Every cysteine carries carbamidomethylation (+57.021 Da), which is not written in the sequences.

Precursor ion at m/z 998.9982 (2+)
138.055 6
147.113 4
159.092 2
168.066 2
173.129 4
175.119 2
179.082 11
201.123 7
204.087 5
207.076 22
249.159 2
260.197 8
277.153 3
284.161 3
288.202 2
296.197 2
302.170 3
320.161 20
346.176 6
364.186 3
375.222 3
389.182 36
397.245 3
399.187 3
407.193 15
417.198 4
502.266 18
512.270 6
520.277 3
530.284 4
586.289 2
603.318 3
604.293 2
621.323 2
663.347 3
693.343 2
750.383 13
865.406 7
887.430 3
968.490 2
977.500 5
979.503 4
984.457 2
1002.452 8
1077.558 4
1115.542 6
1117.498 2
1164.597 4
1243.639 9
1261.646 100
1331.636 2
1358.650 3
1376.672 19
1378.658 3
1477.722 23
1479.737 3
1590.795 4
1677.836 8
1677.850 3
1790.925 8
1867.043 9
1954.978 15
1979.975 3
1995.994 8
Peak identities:
147.113 → y1
173.129 → int. LS-CO
179.082 → a1
201.123 → int. LS
207.076 → b1
260.197 → y2
284.161 → int. PSV
302.170 → int. SLT
320.161 → b2
375.222 → y3
389.182 → b3-H2O
397.245 → int. PSVL
399.187 → int. DPSV
407.193 → b3
417.198 → int. SLTD
502.266 → b4-H2O
512.270 → int. PSVLD
520.277 → b4
530.284 → y9-H2O++
603.318 → b5-H2O
621.323 → b5
663.347 → y5
750.383 → y6
865.406 → y7
1077.558 → y9
1164.597 → y10
1243.639 → y11-H2O
1261.646 → y11
1358.650 → y12-H2O
1376.672 → y12
1477.722 → y13
1590.795 → y14
1677.836 → y15
1790.925 → y16
Candidate: (+43.01)-YLSLTDPSVLDSCKDLK
Probability correct: 85%
Chemical formula: C86H141N21O31S
Error: -0.2 ppm
Explained intensity: 77%
Cleavages seen: 14 of 16
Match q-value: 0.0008
Observed mass: 1995.982 Da

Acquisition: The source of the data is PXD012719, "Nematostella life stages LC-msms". Species: Nematostella vectensis. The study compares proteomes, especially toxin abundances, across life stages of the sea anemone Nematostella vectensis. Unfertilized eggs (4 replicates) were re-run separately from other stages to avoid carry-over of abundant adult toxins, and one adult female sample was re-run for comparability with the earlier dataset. The proteins had been digested by trypsin. Mass spectrometer used: Q Exactive. Fragments with a clear isotope pattern were recalculated as singly charged ions.